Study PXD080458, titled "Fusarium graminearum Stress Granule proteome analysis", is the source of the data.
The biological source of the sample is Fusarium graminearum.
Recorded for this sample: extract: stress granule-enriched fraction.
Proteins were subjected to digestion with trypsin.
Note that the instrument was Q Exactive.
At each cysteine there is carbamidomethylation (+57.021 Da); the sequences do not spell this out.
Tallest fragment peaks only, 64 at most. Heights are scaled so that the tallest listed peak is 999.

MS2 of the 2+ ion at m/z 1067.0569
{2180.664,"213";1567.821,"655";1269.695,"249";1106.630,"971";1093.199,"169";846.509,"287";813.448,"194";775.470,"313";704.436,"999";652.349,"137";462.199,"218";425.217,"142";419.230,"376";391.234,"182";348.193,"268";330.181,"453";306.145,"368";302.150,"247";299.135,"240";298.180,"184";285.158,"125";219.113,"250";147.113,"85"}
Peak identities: 147.11: y1; 704.44: y6; 775.47: y7; 846.51: y8; 1106.63: y10; 1269.70: y11; 1567.82: y14; 348.19: b3; 419.23: b4; 330.18: b3-H2O; 391.23: a4; 219.11: FA internal; 298.18: PTV internal; 299.14: PSN internal; 306.15: SFA internal; 462.20: PSNY internal
Candidate: LSFAFPSNYPYAAPTVLFK [99%]
PTMs: none | Calculated mass: 2132.0983 Da | Mass error: +0.5 ppm | Share of listed intensity explained: 83% | Bond coverage: 9 of 18 | From protein: Ubiquitin-conjugating enzyme E2 2 (FUG_LOCUS289734, A0A2H3FUL6) | Protein positions: 81-99 | Taxon: Gibberella zeae | Order not shown by the fragments: L1-F3, P6-N8, P10-Y11, P14-F18